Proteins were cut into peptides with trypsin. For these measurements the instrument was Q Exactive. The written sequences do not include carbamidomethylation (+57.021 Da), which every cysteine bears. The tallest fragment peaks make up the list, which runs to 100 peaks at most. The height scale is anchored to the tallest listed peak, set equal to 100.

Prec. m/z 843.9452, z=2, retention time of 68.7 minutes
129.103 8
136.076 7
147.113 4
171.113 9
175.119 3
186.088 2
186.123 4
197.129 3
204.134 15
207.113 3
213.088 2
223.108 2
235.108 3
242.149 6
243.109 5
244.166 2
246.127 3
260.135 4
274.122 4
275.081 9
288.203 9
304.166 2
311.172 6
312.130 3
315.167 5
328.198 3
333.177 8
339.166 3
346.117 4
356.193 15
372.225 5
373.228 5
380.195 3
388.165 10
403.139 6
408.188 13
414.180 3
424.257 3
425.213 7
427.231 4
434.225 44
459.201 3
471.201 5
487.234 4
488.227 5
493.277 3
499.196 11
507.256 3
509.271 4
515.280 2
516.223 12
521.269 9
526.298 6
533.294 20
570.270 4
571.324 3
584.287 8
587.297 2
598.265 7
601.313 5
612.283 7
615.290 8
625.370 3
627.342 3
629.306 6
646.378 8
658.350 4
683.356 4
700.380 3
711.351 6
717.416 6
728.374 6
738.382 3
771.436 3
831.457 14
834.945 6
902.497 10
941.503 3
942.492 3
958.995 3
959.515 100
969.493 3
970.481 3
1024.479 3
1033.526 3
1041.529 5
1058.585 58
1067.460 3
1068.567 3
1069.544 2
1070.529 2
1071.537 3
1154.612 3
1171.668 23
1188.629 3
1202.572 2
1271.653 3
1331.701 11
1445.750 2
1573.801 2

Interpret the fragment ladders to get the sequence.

The precursor, m/z 843.9452 with charge state 2+, has neutral mass 1685.876 Da.

y ladder (C-terminus first), start = water + proton (19.018):
y1 147.113: +128.095 = K
y2 204.134: +57.021 = G
y3 333.177: +129.043 = E
y4 434.225: +101.048 = T
y5 533.294: +99.069 = V
y6 646.378: +113.084 = L/I
y7 717.416: +71.038 = A
y8 831.457: +114.041 = N
y9 902.497: +71.040 = A
y10 959.515: +57.018 = G
y11 1058.585: +99.070 = V
y12 1171.668: +113.083 = L/I
y13 1331.701: +160.033 = C(+57.02)
y14 1445.750: +114.049 = N
y ion 1573.801: +128.051 = a gap, perhaps Q, or A + G
Beyond the last y ion, up to the whole peptide (MH+): 113.08 = L/I

b ladder from the N-terminus, baseline proton = 1.007:
b2 171.113: +170.106 = a gap, perhaps A + V, or G + L/I
b3 242.149: +71.036 = A
b4 356.193: +114.044 = N
b5 516.223: +160.030 = C(+57.02)
b6 629.306: +113.083 = L/I
b7 728.374: +99.068 = V
b ion 970.481: +242.107 = a gap, perhaps E + L/I, or N + Q

From b 171.113, y 1573.801 and the neutral mass: 57.02 = G

The peptide comes out as IGANCLVGANALVTEGK, calculated mass 1685.877 Da. Caveat: nothing in these steps tells L from I.

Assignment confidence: 99%
Annotation: y1 (147.113), y2 (204.134), y3 (333.177), y4 (434.225), y5 (533.294), y6 (646.378), y7 (717.416), y8 (831.457), y9 (902.497), y10 (959.515), y11 (1058.585), y12 (1171.668), y13 (1331.701), y14 (1445.750), y16 (1573.801), b2 (171.113), b3 (242.149), b4 (356.193), b5 (516.223), b6 (629.306), b7 (728.374), b10 (970.481), y1-H2O (129.103), y2-H2O (186.123), y3-H2O (315.167), y5-H2O (515.280), y10-H2O (941.503), y10-NH3 (942.492), b4-NH3 (339.166), b5-NH3 (499.196), b6-NH3 (612.283), b7-NH3 (711.351), a4 (328.198), a5 (488.227), a6 (601.313), a7 (700.380), prec-H2O^2 (834.945), internal AN (186.088), internal GAN (243.109), internal CL-CO (246.127), internal CL (274.122), internal NC (275.081), internal ANC (346.117), internal NCL (388.165), internal GANC (403.139), internal ANCL (459.201), internal NCLV (487.234)